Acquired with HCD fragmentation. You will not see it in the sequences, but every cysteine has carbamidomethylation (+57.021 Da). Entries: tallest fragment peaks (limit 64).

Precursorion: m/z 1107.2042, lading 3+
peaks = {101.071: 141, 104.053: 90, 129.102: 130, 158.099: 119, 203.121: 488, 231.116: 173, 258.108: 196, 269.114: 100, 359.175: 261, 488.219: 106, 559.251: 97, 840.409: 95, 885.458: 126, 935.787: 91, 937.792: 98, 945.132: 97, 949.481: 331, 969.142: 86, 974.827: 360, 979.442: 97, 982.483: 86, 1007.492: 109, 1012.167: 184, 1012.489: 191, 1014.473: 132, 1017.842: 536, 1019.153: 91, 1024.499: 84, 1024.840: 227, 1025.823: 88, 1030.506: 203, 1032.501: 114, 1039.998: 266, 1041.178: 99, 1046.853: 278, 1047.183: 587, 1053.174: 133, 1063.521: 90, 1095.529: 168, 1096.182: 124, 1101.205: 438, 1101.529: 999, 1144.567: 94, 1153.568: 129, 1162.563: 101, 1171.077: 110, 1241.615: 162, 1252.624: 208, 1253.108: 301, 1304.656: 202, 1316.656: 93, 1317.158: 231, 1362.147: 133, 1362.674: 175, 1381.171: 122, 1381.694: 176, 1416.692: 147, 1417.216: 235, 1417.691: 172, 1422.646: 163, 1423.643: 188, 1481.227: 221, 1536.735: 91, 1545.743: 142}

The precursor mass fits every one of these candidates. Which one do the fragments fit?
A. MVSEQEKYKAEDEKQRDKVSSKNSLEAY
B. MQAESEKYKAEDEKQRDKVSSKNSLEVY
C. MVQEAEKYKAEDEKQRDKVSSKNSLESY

C, MVQEAEKYKAEDEKQRDKVSSKNSLESY. Matched b and y ion counts: 2 for A, 1 for B and 21 for C.

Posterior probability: 0.99
Ions assigned: 101.071: imm. Q; 104.053: imm. M; 203.121: a2; 231.116: b2; 258.108: int. QE; 269.114: y2; 359.175: b3; 488.219: b4; 559.251: b5; 840.409: y7; 949.481: y16^2+; 979.442: b8; 982.483: b16^2+; 1014.473: y9; 1030.506: y26^3+; 1039.998: b17^2+; 1063.521: y27^3+; 1095.529: y10-18; 1101.205: parent-18^3+; 1101.529: parent-17^3+; 1144.567: b19-18^2+; 1153.568: b19^2+; 1162.563: y20-17^2+; 1171.077: y20^2+; 1241.615: y11; 1252.624: y21^2+; 1304.656: b22^2+; 1316.656: y22^2+; 1317.158: y22^2+ 13C; 1381.171: y23^2+; 1416.692: y24^2+; 1422.646: b12; 1423.643: b12 13C; 1481.227: y25^2+; 1536.735: y26-17^2+